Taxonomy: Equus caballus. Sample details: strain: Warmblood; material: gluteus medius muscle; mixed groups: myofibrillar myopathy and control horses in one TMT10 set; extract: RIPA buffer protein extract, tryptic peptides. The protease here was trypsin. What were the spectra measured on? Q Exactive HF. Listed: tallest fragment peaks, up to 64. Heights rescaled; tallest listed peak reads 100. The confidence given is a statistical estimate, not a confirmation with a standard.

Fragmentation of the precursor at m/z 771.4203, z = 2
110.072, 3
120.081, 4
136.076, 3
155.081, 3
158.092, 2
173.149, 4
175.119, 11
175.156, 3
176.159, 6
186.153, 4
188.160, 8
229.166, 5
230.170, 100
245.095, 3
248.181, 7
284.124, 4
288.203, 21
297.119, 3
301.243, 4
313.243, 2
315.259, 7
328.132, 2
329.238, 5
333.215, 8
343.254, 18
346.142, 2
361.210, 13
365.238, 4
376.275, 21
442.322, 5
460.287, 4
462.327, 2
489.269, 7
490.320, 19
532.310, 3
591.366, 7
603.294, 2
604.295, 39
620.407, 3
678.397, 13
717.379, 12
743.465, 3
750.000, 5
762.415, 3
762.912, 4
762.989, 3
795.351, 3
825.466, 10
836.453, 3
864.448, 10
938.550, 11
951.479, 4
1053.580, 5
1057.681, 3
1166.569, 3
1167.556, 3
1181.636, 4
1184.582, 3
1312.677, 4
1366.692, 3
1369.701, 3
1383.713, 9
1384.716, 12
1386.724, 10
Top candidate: [+229.1629]-MQDLFSTNK[+229.1629], 0.99
Mods: a TMT 6/10/11-plex tag on the N-terminus and a TMT 6/10/11-plex tag on K9
Elemental formula: C62[13C]8H114N14[15N]2O20S
Theoretical neutral mass: 1540.8325 Da
Error: -4.2 ppm
Bonds covered: 8 of 8
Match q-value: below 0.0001
Protein's organism: Equus caballus
Neutral mass: 1540.826 Da
Peak identities:
110.072, 3 <none>
120.081, 4 <imm. F>
136.076, 3 <none>
155.081, 3 <none>
158.092, 2 <none>
173.149, 4 <none>
175.119, 11 <none>
175.156, 3 <none>
176.159, 6 <none>
186.153, 4 <none>
188.160, 8 <none>
229.166, 5 <none>
230.170, 100 <intact tag>
245.095, 3 <none>
248.181, 7 <none>
284.124, 4 <none>
288.203, 21 <none>
297.119, 3 <none>
301.243, 4 <none>
313.243, 2 <none>
315.259, 7 <none>
328.132, 2 <none>
329.238, 5 <none>
333.215, 8 <a1>
343.254, 18 <none>
346.142, 2 <none>
361.210, 13 <b1>
365.238, 4 <none>
376.275, 21 <y1>
442.322, 5 <none>
460.287, 4 <none>
462.327, 2 <none>
489.269, 7 <b2>
490.320, 19 <y2>
532.310, 3 <none>
591.366, 7 <y3>
603.294, 2 <none>
604.295, 39 <b3>
620.407, 3 <none>
678.397, 13 <y4>
717.379, 12 <b4>
743.465, 3 <none>
750.000, 5 <none>
762.415, 3 <p-H2O(2+)>
762.912, 4 <p-NH3(2+)>
762.989, 3 <none>
795.351, 3 <none>
825.466, 10 <y5>
836.453, 3 <a5>
864.448, 10 <b5>
938.550, 11 <y6>
951.479, 4 <b6>
1053.580, 5 <y7>
1057.681, 3 <none>
1166.569, 3 <b8>
1167.556, 3 <none>
1181.636, 4 <y8>
1184.582, 3 <none>
1312.677, 4 <none>
1366.692, 3 <none>
1369.701, 3 <none>
1383.713, 9 <none>
1384.716, 12 <none>
1386.724, 10 <none>